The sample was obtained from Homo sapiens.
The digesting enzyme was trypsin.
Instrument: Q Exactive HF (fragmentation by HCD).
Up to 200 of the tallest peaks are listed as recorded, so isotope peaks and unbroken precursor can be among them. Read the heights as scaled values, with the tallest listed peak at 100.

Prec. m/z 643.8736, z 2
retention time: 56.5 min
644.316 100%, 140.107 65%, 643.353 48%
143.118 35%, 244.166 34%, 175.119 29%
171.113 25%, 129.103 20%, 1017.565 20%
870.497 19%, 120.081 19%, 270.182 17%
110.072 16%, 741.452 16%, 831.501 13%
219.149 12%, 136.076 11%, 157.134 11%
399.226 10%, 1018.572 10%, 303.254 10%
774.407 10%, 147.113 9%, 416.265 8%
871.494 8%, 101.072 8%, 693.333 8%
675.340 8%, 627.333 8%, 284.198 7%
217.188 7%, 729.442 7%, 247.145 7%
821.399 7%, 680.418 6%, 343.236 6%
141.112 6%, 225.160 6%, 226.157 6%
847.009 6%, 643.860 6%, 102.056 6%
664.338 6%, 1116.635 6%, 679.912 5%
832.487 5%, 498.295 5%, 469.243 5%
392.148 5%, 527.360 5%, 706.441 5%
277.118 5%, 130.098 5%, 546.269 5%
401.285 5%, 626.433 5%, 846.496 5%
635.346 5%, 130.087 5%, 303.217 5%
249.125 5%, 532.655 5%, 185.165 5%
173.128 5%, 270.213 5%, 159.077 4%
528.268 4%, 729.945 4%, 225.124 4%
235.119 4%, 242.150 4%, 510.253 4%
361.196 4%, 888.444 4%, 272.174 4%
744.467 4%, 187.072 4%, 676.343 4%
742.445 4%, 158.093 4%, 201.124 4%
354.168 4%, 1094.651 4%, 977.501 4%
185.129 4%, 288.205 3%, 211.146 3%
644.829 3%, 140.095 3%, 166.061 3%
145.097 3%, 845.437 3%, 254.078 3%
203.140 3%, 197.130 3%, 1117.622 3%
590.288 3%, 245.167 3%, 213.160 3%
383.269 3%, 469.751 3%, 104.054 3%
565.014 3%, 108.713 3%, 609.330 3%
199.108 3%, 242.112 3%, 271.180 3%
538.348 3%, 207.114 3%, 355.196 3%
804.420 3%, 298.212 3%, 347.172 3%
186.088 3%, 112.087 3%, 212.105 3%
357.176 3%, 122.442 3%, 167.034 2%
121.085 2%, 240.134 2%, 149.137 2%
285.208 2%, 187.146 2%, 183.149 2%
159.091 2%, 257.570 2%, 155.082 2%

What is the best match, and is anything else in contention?
GIVFEDVK[+56.0262]VPK
Probability: 90%
Not ruled out: none found

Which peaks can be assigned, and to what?
imm E 102.056; imm F 120.081; imm F isotope 121.085; y1-H2O 129.103; y1-NH3 130.087; a2 143.118; y1 147.113; b2 171.113; y2-H2O 226.157; y2 244.166; y2 isotope 245.167; b3 270.182; y3 343.236; int. VK[+56.0262]V 383.269; int. FED 392.148; int. DVK[+56.0262] 399.226; int. DVK[+56.0262]V 498.295; y4 527.360; int. EDVK[+56.0262] 528.268; y5 626.433; y6 741.452; y7 870.497; y7 isotope 871.494; y8 1017.565; y8 isotope 1018.572; y9 1116.635

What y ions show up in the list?
y1, y2, y3, y4, y5, y6, y7, y8 and y9.

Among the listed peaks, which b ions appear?
b2 and b3.

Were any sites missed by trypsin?
None.

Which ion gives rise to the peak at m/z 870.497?
m/z 870.497 is due to y7, that is, the last 7 residues (EDVKVPK), charge 1+.